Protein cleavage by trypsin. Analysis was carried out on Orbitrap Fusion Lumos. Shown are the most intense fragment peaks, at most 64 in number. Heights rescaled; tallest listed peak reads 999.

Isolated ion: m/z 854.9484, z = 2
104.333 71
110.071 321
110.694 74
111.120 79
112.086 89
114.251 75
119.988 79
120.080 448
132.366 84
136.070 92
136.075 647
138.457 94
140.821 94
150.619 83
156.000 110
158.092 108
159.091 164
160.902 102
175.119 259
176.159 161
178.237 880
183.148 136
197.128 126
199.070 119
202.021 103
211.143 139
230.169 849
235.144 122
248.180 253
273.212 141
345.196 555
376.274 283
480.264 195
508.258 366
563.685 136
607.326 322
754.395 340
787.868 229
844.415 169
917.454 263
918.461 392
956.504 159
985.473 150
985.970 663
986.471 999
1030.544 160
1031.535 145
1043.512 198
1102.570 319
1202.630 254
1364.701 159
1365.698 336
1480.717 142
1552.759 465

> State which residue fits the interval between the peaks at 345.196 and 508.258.
Observed difference: 163.062. Matching residue: tyrosine (Y). Residue mass: 163.063.

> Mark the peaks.
175.119	y1+ +R
1102.570	y9+
1364.701	y11+ +YV
345.196	b1+ +(+229.16)-D
508.258	b2+ +Y
607.326	b3+ +V
754.395	b4+ +F
917.454	b5+ +Y
1030.544	b6+ +L
158.092	y1-NH3+
480.264	a2+
112.086	immonium R-NH3
120.080	immonium F
136.075	immonium Y
230.169	whole tag

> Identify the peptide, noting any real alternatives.
(+229.16)-DYVFYLAVGNYR (99%)

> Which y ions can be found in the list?
y1, y9 and y11.